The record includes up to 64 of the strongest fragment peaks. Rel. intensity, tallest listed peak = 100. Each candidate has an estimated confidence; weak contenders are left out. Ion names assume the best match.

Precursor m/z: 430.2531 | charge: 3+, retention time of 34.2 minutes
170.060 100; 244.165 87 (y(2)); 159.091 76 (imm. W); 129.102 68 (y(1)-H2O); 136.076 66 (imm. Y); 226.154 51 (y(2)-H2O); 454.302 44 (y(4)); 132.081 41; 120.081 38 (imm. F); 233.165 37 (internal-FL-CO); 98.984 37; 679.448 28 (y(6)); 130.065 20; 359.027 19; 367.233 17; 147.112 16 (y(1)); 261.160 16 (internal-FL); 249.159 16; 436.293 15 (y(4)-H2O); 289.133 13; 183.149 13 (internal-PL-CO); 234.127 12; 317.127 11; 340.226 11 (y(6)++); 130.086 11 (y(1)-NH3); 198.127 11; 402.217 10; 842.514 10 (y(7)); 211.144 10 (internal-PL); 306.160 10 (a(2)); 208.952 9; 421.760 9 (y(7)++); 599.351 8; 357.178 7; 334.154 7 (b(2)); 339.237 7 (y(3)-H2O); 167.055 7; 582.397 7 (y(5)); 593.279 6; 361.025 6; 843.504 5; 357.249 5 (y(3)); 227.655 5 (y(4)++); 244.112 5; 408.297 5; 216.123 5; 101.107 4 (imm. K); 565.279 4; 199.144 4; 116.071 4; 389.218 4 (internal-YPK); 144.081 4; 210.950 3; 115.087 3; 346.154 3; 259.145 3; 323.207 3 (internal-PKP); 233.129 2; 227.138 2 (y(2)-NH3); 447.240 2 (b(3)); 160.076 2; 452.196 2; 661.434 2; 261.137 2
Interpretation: WFLYPKPLPK
Probability: 0.99
Elemental formula: C68H97N13O12; Explained intensity: 62%; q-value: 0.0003; Species: Saccharomyces cerevisiae; Neutral mass: 1287.737 Da; Stretches of unproven order: W1-F2

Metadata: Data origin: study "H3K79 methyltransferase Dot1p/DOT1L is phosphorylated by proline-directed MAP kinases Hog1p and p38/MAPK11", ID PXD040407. Species: Saccharomyces cerevisiae. Peptides analysed by nano-LC-MS/MS with HCD on an Orbitrap (Q Exactive). Sample conditions: material: purified Dot1p protein (gel band). The enzyme used for digestion was trypsin. What were the spectra measured on? Q Exactive HF.